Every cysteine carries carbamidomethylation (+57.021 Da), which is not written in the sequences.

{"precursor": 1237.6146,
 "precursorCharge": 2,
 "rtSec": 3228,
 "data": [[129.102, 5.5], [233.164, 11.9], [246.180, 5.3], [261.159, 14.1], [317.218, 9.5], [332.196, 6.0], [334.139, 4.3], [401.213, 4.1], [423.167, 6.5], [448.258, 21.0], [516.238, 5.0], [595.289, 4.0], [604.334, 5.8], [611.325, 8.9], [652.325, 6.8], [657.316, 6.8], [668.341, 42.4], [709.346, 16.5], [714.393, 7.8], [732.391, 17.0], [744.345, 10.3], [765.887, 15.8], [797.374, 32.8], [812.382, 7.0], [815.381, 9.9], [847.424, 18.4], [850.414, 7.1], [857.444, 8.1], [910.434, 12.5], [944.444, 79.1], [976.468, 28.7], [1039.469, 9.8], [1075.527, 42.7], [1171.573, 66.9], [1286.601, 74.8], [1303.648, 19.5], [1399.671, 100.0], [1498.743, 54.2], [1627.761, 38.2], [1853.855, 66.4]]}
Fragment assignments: y1-H2O = 129.102, a2 = 233.164, y2 = 246.180, b2 = 261.159, y3 = 317.218, b3 = 332.196, internal-FEG = 334.139, b4-H2O = 401.213, internal-GYMA = 423.167, y4 = 448.258, b6 = 604.334, y5 = 611.325, b12^2 = 652.325, y6 = 668.341, b13^2 = 709.346, b7-H2O = 714.393, b7 = 732.391, b14^2 = 765.887, y7 = 797.374, b8 = 847.424, y8 = 944.444, b9 = 976.468, b10 = 1075.527, y10 = 1171.573, y11 = 1286.601, b12 = 1303.648, y12 = 1399.671, y13 = 1498.743, y14 = 1627.761, y16-NH3 = 1853.855
Hits:
1. FLASGKQDEVLDNIFEGYMAVK (0.99)
Molecular formula: C112H172N26O35S | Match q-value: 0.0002 | Protein: Phosphate acetyltransferase (PPAR00522_LOCUS16379, A0A7S0VCB8) | Position in protein: 102-123 | Order taken from the database: F1-L2, S4-K6, V21-K22

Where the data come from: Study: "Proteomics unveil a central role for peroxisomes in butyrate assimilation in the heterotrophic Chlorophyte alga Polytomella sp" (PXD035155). Organism: Polytomella sp. SAG 198.80. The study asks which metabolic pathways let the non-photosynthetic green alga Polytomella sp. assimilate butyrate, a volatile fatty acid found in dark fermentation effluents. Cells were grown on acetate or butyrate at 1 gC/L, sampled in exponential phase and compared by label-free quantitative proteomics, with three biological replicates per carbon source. Sample details: strain: SAG 198.80; material: cells; medium: HAP medium with acetate (1 gC/L); time: exponential growth phase. Digestion: trypsin. MS/MS acquired on Q Exactive HF.